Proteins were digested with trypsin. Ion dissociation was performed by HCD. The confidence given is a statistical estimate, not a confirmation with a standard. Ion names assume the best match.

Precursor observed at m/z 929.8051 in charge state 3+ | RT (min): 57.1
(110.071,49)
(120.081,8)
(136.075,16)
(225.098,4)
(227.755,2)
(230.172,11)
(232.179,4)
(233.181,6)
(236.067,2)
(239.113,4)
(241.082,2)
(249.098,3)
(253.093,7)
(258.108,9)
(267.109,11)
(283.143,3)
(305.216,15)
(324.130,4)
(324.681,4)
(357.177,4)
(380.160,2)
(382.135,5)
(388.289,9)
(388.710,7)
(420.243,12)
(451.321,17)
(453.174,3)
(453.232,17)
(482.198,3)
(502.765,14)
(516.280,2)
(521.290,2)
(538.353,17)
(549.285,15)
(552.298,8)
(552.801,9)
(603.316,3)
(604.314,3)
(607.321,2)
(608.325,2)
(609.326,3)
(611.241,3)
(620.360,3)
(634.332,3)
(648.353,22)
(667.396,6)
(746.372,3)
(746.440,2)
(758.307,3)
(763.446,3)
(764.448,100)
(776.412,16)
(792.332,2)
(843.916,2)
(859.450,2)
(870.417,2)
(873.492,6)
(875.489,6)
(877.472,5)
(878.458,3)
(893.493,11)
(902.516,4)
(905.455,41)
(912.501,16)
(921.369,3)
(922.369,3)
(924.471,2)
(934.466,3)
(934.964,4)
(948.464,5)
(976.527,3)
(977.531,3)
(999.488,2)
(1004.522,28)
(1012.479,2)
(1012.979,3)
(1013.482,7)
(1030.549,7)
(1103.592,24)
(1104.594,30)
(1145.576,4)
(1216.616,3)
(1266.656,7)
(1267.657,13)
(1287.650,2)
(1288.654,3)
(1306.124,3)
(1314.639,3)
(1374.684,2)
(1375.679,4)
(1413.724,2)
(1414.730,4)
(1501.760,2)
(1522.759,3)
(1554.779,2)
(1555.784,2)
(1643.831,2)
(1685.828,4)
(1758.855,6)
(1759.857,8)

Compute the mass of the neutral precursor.
Multiplying (m/z − 1.00728) by 3 gives a neutral mass of 2786.393 Da.

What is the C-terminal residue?
Lysine (K)

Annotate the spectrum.
451.321 -> y_1 +K(tmtpro); 538.353 -> y_2 +S; 667.396 -> y_3 +E; 764.448 -> y_4 +P; 893.493 -> y_5 +E; 1030.549 -> y_6 +H; 1145.576 -> y_7 +D; 1216.616 -> y_8 +A; 1287.650 -> y_9 +A; 1374.684 -> y_10 +S; 420.243 -> b_1 +(tmtpro)-D; 549.285 -> b_2 +E; 648.353 -> b_3 +V; 776.412 -> b_4 +Q; 905.455 -> b_5 +E; 1004.522 -> b_6 +V; 1103.592 -> b_7 +V; 1266.656 -> b_8 +Y; 1413.724 -> b_9 +F; 1012.479 -> b_15^2; 746.440 -> y_4-H2O; 1554.779 -> b_11-NH3; 521.290 -> a_2; 620.360 -> a_3; 976.527 -> a_6; 225.098 -> int(DH-CO); 239.113 -> int(HE-CO); 249.098 -> int(HE-H2O); 253.093 -> int(DH); 258.108 -> int(QE); 267.109 -> int(HE); 324.130 -> int(ADH); 357.177 -> int(EVQ); 382.135 -> int(DHE); 453.174 -> int(ADHE); 110.071 -> imm. H; 120.081 -> imm. F; 136.075 -> imm. Y; 305.216 -> intact tag; 977.531 -> a_6+i; 1012.979 -> b_15^2+i; 1013.482 -> b_15^2+2i; 1104.594 -> b_7+i; 1288.654 -> y_9+i; 1555.784 -> b_11-NH3+i

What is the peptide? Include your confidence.
(tmtpro)-DEVQEVVYFSAADHEPESK(tmtpro) [0.99]

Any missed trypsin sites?
The peptide contains none.